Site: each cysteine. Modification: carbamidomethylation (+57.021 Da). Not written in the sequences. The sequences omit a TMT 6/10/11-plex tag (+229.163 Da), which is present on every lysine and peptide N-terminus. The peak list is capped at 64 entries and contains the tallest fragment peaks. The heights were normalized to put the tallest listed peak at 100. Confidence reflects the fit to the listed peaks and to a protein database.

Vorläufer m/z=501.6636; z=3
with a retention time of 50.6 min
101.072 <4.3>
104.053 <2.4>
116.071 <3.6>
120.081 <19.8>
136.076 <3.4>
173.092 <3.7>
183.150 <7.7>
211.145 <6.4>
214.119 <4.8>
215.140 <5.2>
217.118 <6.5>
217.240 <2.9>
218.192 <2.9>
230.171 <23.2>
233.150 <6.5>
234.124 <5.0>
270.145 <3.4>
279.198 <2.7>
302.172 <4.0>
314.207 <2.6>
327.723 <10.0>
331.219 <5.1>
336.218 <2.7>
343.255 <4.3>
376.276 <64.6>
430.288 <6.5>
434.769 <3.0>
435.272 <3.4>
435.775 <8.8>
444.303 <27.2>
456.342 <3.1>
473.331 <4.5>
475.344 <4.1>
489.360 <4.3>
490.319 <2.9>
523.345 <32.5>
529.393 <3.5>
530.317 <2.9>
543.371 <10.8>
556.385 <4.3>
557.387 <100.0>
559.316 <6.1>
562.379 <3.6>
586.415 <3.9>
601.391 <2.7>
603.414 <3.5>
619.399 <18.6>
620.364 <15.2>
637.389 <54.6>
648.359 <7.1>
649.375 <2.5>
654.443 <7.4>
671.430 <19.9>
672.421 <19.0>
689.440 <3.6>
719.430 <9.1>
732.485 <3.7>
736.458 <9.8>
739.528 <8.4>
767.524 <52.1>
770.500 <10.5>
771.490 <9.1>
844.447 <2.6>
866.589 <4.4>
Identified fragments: 376.276 [y1 +K] | 523.345 [y2 +F] | 637.389 [y3 +N] | 736.458 [y4 +V] | 331.219 [b1 +T] | 444.303 [b2 +I] | 557.387 [b3 +L] | 654.443 [b4 +P] | 767.524 [b5 +L] | 866.589 [b6 +V] | 620.364 [y3-NH3] | 719.430 [y4-NH3] | 529.393 [a3] | 739.528 [a5] | 183.150 [int(LP-CO)] | 211.145 [int(LP)] | 214.119 [int(VN)] | 120.081 [Imm-F] | 230.171 [whole tag]
Call: TILPLVNFK
Certainty: firm, 99%
Other contenders: none close
Mods: only the fixed ones; Chemical formula: C67[13C]8H125N13[15N]2O16; Calculated mass: 1501.9638 Da; Error: +3.4 ppm; Source protein: 1-phosphatidylinositol 4,5-bisphosphate phosphodiesterase gamma-2 (Plcg2, P24135); Residues: 168-176; Observed mass: 1501.969 Da; Order not shown by the fragments: none

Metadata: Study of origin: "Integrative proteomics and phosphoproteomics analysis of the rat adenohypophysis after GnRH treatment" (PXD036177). Species of origin: Rattus norvegicus. Sample details: material: adenohypophysis; multiplexed conditions: negative control and GnRH (gonadorelin) treated. For digestion, trypsin was used. Spectra from Q Exactive HF, fragmentation method HCD.